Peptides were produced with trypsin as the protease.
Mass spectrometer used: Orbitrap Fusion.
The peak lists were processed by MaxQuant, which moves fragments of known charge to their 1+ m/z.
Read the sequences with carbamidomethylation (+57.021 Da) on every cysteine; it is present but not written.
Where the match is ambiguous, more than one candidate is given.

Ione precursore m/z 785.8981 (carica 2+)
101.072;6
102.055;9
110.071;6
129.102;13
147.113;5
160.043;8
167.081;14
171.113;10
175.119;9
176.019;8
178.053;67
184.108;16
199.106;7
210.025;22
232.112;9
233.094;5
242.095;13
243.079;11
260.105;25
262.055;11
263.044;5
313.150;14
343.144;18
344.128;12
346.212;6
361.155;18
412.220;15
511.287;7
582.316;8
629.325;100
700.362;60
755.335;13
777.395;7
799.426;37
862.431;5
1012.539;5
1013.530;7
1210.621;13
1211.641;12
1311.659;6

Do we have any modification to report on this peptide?
No, none.

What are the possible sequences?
{"QMTPTNVVAPGEQAK": "99%"}

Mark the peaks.
101.072 is a1 | 102.055 is imm E | 129.102 is y1-H2O | 147.113 is y1 | 171.113 is internal-VA | 199.106 is internal-TP | 232.112 is a2 | 233.094 is internal-MT | 242.095 is b2-H2O | 243.079 is b2-NH3 | 260.105 is b2 | 313.150 is internal-PTN | 343.144 is b3-H2O | 344.128 is b3-NH3 | 346.212 is y3 | 361.155 is b3 | 412.220 is internal-PTNV | 511.287 is internal-PTNVV | 629.325 is y6 | 700.362 is y7 | 755.335 is b7-NH3 | 777.395 is parent-NH3 2+ | 799.426 is y8 | 1012.539 is y10 | 1210.621 is y12

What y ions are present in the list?
y1, y3, y6, y7, y8, y10 and y12.

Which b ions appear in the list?
b2 and b3.

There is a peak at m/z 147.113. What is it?
The peak at m/z 147.113 is y1: the last residue (K), charge 1+.